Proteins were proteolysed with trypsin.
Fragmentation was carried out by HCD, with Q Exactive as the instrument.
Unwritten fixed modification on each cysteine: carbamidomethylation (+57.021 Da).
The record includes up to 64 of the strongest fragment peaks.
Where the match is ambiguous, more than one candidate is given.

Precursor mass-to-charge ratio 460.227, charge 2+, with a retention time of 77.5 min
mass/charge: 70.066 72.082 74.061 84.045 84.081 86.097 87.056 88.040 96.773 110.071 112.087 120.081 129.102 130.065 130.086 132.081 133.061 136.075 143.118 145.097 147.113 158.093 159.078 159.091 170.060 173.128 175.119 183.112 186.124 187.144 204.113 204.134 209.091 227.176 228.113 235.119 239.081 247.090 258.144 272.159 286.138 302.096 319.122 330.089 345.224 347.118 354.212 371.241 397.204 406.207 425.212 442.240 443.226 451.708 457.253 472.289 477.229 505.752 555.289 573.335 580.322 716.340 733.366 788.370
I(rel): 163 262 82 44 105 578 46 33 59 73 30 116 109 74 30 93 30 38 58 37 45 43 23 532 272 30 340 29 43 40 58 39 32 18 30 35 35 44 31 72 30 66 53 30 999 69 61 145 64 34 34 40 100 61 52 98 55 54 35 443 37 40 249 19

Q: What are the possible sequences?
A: WCTTPVR
Certainty: 0.99
Not ruled out: none found

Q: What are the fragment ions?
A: 175.119 [y1], 371.241 [y3], 472.289 [y4], 573.335 [y5], 733.366 [y6], 347.118 [b2], 158.093 [y1-NH3], 354.212 [y3-NH3], 716.340 [y6-NH3], 319.122 [a2], 70.066 [Imm-P], 72.082 [Imm-V], 74.061 [Imm-T], 112.087 [Imm-R-NH3], 159.091 [Imm-W]

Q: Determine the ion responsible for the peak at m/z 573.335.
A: m/z 573.335 is assigned as y5, that is, the last 5 residues (TTPVR), charge 1+.

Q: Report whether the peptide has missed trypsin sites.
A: None.